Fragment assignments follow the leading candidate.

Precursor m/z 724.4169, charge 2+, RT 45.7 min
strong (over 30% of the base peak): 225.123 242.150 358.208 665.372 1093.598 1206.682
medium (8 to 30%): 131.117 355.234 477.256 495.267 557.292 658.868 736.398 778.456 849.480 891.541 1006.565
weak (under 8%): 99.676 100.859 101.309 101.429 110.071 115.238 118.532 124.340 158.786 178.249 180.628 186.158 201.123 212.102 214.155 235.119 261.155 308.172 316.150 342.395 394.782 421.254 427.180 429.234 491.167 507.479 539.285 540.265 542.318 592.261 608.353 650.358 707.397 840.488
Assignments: y2 261.155, y3 358.208, y4 495.267, y5 608.353, y6 665.372, y7 778.456, y8 891.541, y9 1006.565, y10 1093.598, y11 1206.682, b2 242.150, b3 355.234, b5 557.292, b8 840.488, y4-H2O 477.256, y12-H2O++ 658.868, b2-NH3 225.123, b5-H2O 539.285, b5-NH3 540.265, a2 214.155, internal-IS 201.123, internal-PN 212.102, internal-HP 235.119, internal-GIH 308.172, internal-ISD 316.150, internal-LGIH 421.254, internal-ISDL 429.234, Imm-H 110.071
Assignment: IQISDLLGIHPNK - 99%
Elemental formula: C65H110N18O19
Theoretical neutral mass: 1446.8195 Da
Bond coverage: 10 of 12
Measured neutral mass: 1446.819 Da
Order taken from the database: I1-Q2, N12-K13

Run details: The origin of the sample is Prevotella intermedia ATCC 25611 = DSM 20706. Conditions of this sample: strain: ATCC 25611. Enzyme: trypsin. The experiment used Orbitrap Fusion Lumos as its mass spectrometer.